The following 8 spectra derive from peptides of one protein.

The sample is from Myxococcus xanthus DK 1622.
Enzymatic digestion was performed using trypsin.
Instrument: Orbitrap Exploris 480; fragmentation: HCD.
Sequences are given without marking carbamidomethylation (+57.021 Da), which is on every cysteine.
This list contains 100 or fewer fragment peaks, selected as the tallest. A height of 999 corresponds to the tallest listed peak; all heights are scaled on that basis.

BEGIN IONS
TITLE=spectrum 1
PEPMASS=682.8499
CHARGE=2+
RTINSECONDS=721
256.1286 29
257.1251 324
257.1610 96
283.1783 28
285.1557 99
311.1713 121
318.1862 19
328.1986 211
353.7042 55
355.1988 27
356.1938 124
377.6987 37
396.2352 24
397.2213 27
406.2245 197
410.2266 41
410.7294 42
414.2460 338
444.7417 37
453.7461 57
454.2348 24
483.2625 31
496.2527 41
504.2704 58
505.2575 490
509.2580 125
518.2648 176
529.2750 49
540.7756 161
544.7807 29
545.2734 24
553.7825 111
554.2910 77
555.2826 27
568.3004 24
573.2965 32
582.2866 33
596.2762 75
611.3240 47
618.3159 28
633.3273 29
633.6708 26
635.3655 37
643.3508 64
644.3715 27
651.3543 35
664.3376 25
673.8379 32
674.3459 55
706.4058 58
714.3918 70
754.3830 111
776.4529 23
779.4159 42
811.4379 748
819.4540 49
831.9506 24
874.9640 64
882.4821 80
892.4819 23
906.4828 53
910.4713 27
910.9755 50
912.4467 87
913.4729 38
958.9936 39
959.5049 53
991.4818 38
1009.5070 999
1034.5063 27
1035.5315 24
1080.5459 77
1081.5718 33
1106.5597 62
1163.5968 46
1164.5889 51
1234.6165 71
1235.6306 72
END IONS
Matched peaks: 414.25 [y4], 529.28 [y5 +D], 754.38 [y7 +PQ], 377.70 [y7 2+], 912.45 [y9 +TG], 1009.51 [y10 +P], 505.26 [y10 2+], 1080.55 [y11 +A], 540.78 [y11 2+], 285.16 [b4], 356.19 [b5 +A], 554.29 [b7 +PT], 611.32 [b8 +G], 396.24 [y4-H2O], 397.22 [y4-NH3], 496.25 [y10-H2O 2+], 257.16 [a4], 328.20 [a5], 673.84 [parent-H2O 2+], 674.35 [parent-NH3 2+], 256.13 [internal PTG], 257.13 [internal GGAA]
Proposed peptides:
  VGGAAPTGPQDPAAR [confident, 99%]

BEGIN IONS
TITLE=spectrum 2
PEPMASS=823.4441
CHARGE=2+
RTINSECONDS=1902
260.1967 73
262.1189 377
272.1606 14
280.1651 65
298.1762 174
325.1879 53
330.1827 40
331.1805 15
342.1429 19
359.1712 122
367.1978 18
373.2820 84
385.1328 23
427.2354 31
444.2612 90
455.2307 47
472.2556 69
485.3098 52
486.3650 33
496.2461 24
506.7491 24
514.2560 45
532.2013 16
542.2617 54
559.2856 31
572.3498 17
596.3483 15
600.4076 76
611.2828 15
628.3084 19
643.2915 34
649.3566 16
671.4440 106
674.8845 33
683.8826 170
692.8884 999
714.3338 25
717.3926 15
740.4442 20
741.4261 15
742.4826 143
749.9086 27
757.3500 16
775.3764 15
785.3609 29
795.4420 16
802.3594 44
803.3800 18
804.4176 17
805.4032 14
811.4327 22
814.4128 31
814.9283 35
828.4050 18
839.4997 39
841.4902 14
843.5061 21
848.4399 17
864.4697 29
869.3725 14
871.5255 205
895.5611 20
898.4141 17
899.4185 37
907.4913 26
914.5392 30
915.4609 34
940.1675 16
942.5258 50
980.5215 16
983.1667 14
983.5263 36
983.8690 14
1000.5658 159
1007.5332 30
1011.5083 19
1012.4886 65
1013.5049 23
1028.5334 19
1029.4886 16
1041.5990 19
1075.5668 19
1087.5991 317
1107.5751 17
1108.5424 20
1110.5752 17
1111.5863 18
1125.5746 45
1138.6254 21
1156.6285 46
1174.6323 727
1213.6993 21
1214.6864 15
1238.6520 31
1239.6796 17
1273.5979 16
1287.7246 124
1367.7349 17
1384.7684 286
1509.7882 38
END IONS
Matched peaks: 260.20 [y2 +IK], 373.28 [y3 +L], 486.37 [y4 +I], 600.41 [y5 +N], 671.44 [y6 +A], 742.48 [y7 +A], 871.53 [y8 +E], 1000.57 [y9 +E], 1087.60 [y10 +S], 1174.63 [y11 +S], 1287.72 [y12 +L], 1384.77 [y13 +P], 692.89 [y13 2+], 749.91 [y14 2+ +N], 262.12 [b2 +FN], 359.17 [b3 +P], 472.26 [b4 +L], 559.29 [b5 +S], 1273.60 [b12], 1156.63 [y11-H2O], 1367.73 [y13-NH3], 683.88 [y13-H2O 2+], 342.14 [b3-NH3], 455.23 [b4-NH3], 542.26 [b5-NH3], 628.31 [b6-H2O], 757.35 [b7-H2O], 331.18 [a3], 444.26 [a4], 814.93 [parent-NH3 2+], 280.17 [internal PLS-H2O], 298.18 [internal PLS], 325.19 [internal NPL], 643.29 [internal PLSSEE]
Proposed peptides:
  FNPLSSEEAANILIK [confident, 99%]

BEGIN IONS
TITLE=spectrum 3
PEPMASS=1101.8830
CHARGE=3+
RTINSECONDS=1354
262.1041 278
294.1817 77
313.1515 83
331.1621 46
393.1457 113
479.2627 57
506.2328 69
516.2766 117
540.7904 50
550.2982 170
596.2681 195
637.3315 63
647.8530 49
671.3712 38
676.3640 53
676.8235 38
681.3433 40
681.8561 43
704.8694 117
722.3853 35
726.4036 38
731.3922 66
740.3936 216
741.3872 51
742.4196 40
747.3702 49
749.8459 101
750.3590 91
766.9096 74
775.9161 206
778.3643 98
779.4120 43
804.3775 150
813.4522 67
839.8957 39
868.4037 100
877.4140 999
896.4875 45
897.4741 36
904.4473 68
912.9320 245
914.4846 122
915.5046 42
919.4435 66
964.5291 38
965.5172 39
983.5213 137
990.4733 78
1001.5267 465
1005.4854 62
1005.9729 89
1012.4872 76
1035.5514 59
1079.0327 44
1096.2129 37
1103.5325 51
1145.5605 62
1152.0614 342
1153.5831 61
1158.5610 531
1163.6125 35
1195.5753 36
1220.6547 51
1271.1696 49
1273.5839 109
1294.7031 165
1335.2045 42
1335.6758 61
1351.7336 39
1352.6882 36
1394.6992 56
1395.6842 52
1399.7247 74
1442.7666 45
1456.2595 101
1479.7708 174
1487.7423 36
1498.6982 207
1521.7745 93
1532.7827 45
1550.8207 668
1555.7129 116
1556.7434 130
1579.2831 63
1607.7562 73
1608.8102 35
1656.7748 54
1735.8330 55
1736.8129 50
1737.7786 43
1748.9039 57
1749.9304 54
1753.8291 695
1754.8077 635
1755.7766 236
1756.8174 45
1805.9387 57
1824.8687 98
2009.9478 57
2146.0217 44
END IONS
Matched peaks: 262.10 [y2 +DQ], 393.15 [y3 +M], 506.23 [y4 +L], 919.44 [y7 +RQE], 990.47 [y8 +A], 1158.56 [y10 +PA], 1273.58 [y11 +D], 1498.70 [y13 +PQ], 749.85 [y13 2+], 1555.71 [y14 +G], 778.36 [y14 2+], 1656.77 [y15 +T], 1753.83 [y16 +P], 877.41 [y16 2+], 1824.87 [y17 +A], 912.93 [y17 2+], 2009.95 [y20 +GGA], 1005.49 [y20 2+], 1103.53 [y22 2+ +PV], 1152.06 [y23 2+ +P], 1195.58 [y24 2+ +S], 1394.70 [y28 2+], 331.16 [b4], 516.28 [b6 +GK], 813.45 [b9 +PSL], 914.48 [b10 +T], 1001.53 [b11 +S], 1294.70 [b14 +PPV], 647.85 [b14 2+], 1351.73 [b15 +G], 676.36 [b15 2+], 704.87 [b16 2+ +G], 1479.77 [b17 +A], 740.39 [b17 2+], 1550.82 [b18 +A], 775.92 [b18 2+], 1748.90 [b20 +PT], 1805.94 [b21 +G], 1271.17 [b28 2+], 1335.20 [b29 2+ +Q], 1399.72 [b30 2+ +E], 1456.26 [b31 2+ +L], 1521.77 [b32 2+ +M], 1579.28 [b33 2+ +D], 1735.83 [y16-H2O], 1736.81 [y16-NH3], 868.40 [y16-H2O 2+], 313.15 [b4-H2O], 896.49 [b10-H2O], 897.47 [b10-NH3], 983.52 [b11-H2O], 540.79 [b12-H2O 2+], 731.39 [b17-H2O 2+], 1532.78 [b18-H2O], 766.91 [b18-H2O 2+], 1096.21 [parent-NH3 3+], 294.18 [internal PPV], 479.26 [internal PPVGGA], 596.27 [internal PTGPQD]
Proposed peptides:
  ASTAGKPSLTSPPVGGAAPTGPQDPAARQELMDQ [confident, 99%]

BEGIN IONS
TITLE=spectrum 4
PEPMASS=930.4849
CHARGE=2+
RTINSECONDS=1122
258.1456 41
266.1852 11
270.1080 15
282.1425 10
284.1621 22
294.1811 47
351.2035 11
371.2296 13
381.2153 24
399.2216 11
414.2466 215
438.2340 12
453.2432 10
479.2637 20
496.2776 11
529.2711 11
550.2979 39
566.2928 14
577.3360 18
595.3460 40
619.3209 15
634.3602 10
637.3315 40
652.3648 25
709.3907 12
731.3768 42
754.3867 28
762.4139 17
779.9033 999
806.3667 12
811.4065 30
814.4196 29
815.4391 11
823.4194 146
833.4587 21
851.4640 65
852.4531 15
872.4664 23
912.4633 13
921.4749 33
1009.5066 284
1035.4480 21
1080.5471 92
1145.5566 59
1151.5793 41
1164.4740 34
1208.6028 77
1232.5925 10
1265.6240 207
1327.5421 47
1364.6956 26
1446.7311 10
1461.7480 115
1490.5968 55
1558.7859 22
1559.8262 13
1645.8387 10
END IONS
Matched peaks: 414.25 [y4], 529.27 [y5 +D], 754.39 [y7 +PQ], 811.41 [y8 +G], 912.46 [y9 +T], 1009.51 [y10 +P], 1080.55 [y11 +A], 1151.58 [y12 +A], 1208.60 [y13 +G], 1265.62 [y14 +G], 1364.70 [y15 +V], 1461.75 [y16 +P], 731.38 [y16 2+], 1558.79 [y17 +P], 779.90 [y17 2+], 1645.84 [y18 +S], 823.42 [y18 2+], 399.22 [b4], 496.28 [b5 +P], 595.35 [b6 +V], 652.36 [b7 +G], 709.39 [b8 +G], 851.46 [b10 +AA], 1446.73 [b16], 814.42 [y18-H2O 2+], 284.16 [b3-H2O], 381.22 [b4-H2O], 577.34 [b6-H2O], 634.36 [b7-H2O], 762.41 [b9-H2O], 833.46 [b10-H2O], 371.23 [a4], 921.47 [parent-H2O 2+], 294.18 [internal PPV], 351.20 [internal PPVG], 453.24 [internal PVGGAA], 479.26 [internal PPVGGA]
Proposed peptides:
  LTSPPVGGAAPTGPQDPAAR [confident, 99%]

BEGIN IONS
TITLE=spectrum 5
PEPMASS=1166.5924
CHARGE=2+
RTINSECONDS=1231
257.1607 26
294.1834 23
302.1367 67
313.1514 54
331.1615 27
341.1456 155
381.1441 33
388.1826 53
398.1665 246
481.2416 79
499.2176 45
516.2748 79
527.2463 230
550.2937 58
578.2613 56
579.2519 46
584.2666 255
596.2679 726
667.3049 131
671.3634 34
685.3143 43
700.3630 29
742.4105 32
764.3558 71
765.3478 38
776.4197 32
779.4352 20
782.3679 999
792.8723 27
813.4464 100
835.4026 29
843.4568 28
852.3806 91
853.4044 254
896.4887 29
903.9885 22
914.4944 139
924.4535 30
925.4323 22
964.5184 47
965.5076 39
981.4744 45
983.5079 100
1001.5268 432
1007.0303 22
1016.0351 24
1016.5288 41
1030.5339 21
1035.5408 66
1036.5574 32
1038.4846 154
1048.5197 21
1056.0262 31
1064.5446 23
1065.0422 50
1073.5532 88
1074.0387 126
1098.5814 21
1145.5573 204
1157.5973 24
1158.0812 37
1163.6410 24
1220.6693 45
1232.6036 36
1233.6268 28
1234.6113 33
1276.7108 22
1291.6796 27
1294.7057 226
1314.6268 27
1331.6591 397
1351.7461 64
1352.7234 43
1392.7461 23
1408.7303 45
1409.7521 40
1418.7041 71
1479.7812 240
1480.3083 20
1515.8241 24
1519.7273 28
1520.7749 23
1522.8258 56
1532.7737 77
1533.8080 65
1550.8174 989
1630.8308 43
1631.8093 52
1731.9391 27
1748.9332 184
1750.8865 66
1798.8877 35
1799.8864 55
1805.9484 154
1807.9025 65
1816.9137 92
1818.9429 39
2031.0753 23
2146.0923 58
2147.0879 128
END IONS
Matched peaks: 302.14 [y3 +DPA], 527.25 [y5 +PQ], 584.27 [y6 +G], 685.31 [y7 +T], 782.37 [y8 +P], 853.40 [y9 +A], 924.45 [y10 +A], 981.47 [y11 +G], 1038.48 [y12 +G], 1234.61 [y14 +PV], 1331.66 [y15 +P], 1418.70 [y16 +S], 1519.73 [y17 +T], 1816.91 [y20 +PSL], 331.16 [b4], 388.18 [b5 +G], 516.27 [b6 +K], 700.36 [b8 +PS], 813.45 [b9 +L], 914.49 [b10 +T], 1001.53 [b11 +S], 1098.58 [b12 +P], 1294.71 [b14 +PV], 1408.73 [b16 +GG], 1479.78 [b17 +A], 1550.82 [b18 +A], 1748.93 [b20 +PT], 1805.95 [b21 +G], 2031.08 [b23 +PQ], 1016.04 [b23 2+], 2146.09 [b24 +D], 1073.55 [b24 2+], 667.30 [y7-H2O], 764.36 [y8-H2O], 765.35 [y8-NH3], 835.40 [y9-H2O], 1314.63 [y15-NH3], 1798.89 [y20-H2O], 1799.89 [y20-NH3], 313.15 [b4-H2O], 896.49 [b10-H2O], 983.51 [b11-H2O], 1276.71 [b14-H2O], 1533.81 [b18-NH3], 1630.83 [b19-NH3], 1007.03 [b23-H2O 2+], 1064.54 [b24-H2O 2+], 1065.04 [b24-NH3 2+], 1522.83 [a18], 1157.60 [parent-H2O 2+], 1158.08 [parent-NH3 2+], 257.16 [internal AGK], 294.18 [internal PPV], 341.15 [internal PQD], 398.17 [internal GPQD], 481.24 [internal PTGPQ], 596.27 [internal PTGPQD], 1016.53 [b23 2+ iso1], 2147.09 [b24 iso1]
Proposed peptides:
  ASTAGKPSLTSPPVGGAAPTGPQDPA [confident, 99%]

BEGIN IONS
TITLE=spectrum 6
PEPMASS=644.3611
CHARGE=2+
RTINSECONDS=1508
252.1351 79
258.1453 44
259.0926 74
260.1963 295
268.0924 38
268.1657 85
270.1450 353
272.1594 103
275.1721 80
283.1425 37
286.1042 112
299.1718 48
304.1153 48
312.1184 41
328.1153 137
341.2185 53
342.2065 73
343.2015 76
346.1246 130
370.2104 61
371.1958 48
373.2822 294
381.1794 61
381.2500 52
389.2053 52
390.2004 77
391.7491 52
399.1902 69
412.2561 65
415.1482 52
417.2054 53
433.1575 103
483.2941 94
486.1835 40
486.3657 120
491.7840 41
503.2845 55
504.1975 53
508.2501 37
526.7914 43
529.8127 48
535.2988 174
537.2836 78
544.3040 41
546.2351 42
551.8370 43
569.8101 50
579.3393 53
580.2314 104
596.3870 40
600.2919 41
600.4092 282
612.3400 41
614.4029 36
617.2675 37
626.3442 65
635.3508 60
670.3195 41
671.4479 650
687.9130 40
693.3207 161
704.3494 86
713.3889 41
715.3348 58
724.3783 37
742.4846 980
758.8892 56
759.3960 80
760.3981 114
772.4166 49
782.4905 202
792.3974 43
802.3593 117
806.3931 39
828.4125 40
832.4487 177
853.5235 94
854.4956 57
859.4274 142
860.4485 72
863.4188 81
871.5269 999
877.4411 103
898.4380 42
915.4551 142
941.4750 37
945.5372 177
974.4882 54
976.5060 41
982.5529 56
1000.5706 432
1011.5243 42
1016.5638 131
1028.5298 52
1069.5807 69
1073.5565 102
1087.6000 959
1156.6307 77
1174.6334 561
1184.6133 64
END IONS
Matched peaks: 260.20 [y2 +IK], 373.28 [y3 +L], 486.37 [y4 +I], 600.41 [y5 +N], 671.45 [y6 +A], 742.48 [y7 +A], 871.53 [y8 +E], 1000.57 [y9 +E], 1087.60 [y10 +S], 544.30 [y10 2+], 1174.63 [y11 +S], 802.36 [b8], 1028.53 [b10 +IL], 853.52 [y8-H2O], 854.50 [y8-NH3], 982.55 [y9-H2O], 491.78 [y9-H2O 2+], 535.30 [y10-H2O 2+], 1156.63 [y11-H2O], 270.15 [b3-H2O], 399.19 [b4-H2O], 259.09 [internal EE], 286.10 [internal SSE-H2O], 299.17 [internal ANI], 304.12 [internal SSE], 328.12 [internal SEE-H2O], 341.22 [internal NIL], 346.12 [internal SEE], 370.21 [internal AANI], 412.26 [internal ANIL], 433.16 [internal SSEE]
Proposed peptides:
  LSSEEAANILIK [confident, 99%]

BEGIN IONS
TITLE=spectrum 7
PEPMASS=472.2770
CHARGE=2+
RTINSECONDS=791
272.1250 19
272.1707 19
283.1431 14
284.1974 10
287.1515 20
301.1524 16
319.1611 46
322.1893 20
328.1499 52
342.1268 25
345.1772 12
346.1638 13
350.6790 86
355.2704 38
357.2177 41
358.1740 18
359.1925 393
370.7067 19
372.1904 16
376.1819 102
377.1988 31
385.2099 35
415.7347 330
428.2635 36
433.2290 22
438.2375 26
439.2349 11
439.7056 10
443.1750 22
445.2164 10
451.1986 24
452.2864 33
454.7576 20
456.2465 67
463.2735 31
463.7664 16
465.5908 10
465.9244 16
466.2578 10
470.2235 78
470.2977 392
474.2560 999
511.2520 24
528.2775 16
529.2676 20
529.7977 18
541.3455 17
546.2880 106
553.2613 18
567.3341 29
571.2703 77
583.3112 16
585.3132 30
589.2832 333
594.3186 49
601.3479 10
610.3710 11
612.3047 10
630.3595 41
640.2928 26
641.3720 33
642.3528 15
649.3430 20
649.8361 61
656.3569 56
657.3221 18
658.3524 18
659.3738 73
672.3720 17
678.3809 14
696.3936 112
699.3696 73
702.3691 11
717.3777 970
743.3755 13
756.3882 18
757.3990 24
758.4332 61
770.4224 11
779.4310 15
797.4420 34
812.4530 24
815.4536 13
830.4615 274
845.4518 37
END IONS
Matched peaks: 377.20 [y3 +ETK], 474.26 [y4 +P], 589.28 [y5 +D], 717.38 [y6 +K], 359.19 [y6 2+], 830.46 [y7 +L], 415.73 [y7 2+], 355.27 [b3 +LLK], 470.30 [b4 +D], 696.39 [b6 +PE], 797.44 [b7 +T], 456.25 [y4-H2O], 571.27 [y5-H2O], 699.37 [y6-H2O], 350.68 [y6-NH3 2+], 812.45 [y7-H2O], 452.29 [b4-H2O], 678.38 [b6-H2O], 779.43 [b7-H2O], 463.27 [parent-H2O 2+], 463.77 [parent-NH3 2+], 328.15 [internal PET], 342.13 [internal DPE], 443.18 [internal DPET], 470.22 [internal KDPE]
Proposed peptides:
  LLKDPETK [confident, 99%]

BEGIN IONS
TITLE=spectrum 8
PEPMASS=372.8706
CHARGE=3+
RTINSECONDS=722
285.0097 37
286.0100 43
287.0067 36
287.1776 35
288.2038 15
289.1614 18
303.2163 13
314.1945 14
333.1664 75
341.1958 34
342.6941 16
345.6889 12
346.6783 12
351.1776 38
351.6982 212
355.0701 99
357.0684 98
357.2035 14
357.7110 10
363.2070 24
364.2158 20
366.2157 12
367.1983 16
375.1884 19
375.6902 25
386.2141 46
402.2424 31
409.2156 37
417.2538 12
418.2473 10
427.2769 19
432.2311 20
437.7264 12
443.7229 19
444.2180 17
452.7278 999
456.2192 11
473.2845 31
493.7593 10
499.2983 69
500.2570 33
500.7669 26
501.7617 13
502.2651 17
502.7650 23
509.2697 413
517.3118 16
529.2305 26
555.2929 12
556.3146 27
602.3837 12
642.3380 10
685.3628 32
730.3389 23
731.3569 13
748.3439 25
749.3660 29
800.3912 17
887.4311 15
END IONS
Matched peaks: 287.18 [y4 2+], 351.70 [y5 2+ +E], 409.22 [y6 2+ +D], 452.73 [y7 2+ +S], 509.27 [y8 2+ +I], 314.19 [y2-NH3], 427.28 [y3-NH3], 556.31 [y4-NH3], 685.36 [y5-NH3], 342.69 [y5-H2O 2+], 800.39 [y6-NH3], 443.72 [y7-H2O 2+], 444.22 [y7-NH3 2+], 367.20 [parent-NH3 3+]
Proposed peptides:
  VISDEELRR [confident, 99%]

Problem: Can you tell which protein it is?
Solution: Uncharacterized protein (MXAN_7390, Q1CVS6).

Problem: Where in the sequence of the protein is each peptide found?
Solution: LLKDPETK (45-52), VISDEELRR (84-92), FNPLSSEEAANILIK (95-109), LSSEEAANILIK (98-109), ASTAGKPSLTSPPVGGAAPTGPQDPA (132-157), ASTAGKPSLTSPPVGGAAPTGPQDPAARQELMDQ (132-165), LTSPPVGGAAPTGPQDPAAR (140-159), VGGAAPTGPQDPAAR (145-159).

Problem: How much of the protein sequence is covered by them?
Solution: Sequence coverage: 66/176 residues, 38%.